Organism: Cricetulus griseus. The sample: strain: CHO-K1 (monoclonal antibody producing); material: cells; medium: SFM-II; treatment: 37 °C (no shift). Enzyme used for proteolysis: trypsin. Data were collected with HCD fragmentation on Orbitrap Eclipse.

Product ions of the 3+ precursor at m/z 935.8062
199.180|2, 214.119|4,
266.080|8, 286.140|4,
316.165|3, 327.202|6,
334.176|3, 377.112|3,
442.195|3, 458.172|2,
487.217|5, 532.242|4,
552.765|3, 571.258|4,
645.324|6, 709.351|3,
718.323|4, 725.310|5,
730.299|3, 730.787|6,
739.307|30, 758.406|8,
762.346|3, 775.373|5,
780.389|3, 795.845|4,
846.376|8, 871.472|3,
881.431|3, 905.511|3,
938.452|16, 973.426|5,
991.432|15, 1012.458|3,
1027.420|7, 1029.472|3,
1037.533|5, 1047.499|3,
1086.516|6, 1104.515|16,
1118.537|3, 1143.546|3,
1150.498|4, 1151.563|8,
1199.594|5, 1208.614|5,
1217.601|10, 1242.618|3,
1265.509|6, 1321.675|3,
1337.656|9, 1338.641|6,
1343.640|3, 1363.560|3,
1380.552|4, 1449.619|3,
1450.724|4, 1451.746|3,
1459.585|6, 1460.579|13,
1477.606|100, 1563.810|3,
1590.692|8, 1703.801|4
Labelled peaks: y5 at 709.35, y6 at 780.39, y7 at 881.43, y8 at 938.45, y9 at 1037.53, y10 at 1151.56, y11 at 1337.66, y12 at 1450.72, y13 at 1563.81, b2 at 214.12, b3 at 327.20, b11 at 1143.55, b12 at 1242.62, b14-17 at 1451.75
Rank 1: NVLLSAGC[+57.0215]DNVVLIWNVGTAEELYR (confidence 0.99)
PTMs: carbamidomethylation on C8 | Theoretical neutral mass: 2804.4167 Da | Precursor mass error: -7.1 ppm | Backbone bonds with an ion: 12 of 24 | From protein: Coronin (Coro1b, G3I3Z5) | Protein positions: 146-170 | Organism: Cricetulus griseus